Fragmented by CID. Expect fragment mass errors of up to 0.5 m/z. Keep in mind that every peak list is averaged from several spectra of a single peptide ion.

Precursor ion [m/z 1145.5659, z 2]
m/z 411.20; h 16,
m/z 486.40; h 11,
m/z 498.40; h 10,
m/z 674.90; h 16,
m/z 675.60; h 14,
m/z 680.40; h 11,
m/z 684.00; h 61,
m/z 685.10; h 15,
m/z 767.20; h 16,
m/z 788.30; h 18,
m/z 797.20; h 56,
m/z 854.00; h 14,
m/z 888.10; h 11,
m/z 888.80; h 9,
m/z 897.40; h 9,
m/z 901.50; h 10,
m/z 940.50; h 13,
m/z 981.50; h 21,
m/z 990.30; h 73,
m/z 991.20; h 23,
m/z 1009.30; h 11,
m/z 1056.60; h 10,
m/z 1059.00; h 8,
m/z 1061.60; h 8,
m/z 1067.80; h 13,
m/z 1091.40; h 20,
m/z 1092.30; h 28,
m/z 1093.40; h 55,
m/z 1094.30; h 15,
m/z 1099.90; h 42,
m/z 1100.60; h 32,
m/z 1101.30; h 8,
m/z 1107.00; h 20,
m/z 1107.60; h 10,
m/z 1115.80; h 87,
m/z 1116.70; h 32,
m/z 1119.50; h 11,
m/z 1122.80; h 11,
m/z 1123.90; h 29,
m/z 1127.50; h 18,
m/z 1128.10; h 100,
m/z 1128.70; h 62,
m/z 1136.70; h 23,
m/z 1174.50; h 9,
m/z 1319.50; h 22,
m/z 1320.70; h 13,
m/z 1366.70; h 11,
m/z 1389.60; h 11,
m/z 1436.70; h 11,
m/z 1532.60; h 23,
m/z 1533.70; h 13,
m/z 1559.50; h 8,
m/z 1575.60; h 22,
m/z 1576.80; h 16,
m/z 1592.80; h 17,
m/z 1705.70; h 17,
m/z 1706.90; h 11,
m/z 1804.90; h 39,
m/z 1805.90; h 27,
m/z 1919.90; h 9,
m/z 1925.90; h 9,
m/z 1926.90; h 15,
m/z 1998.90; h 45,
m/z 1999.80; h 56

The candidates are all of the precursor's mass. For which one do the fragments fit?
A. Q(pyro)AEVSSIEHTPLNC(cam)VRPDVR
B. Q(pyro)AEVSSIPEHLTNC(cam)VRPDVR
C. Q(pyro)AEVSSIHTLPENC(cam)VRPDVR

B

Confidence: 99%
Labelled peaks: 411.20 b4, 486.40 y4, 498.40 b5, 680.40 b7-H2O, 684.00 y11++, 797.20 y13++, 888.10 y15-H2O++, 901.50 y7, 940.50 y16++, 990.30 y17++, 1061.60 b10, 1136.70 p-H2O++, 1174.50 b11, 1366.70 y11, 1389.60 b13, 1532.60 b14-NH3, 1533.70 b14-NH3 M+1, 1592.80 y13, 1705.70 y14, 1804.90 b16, 1805.90 b16 M+1, 1998.90 b18-H2O, 1999.80 b18-H2O M+1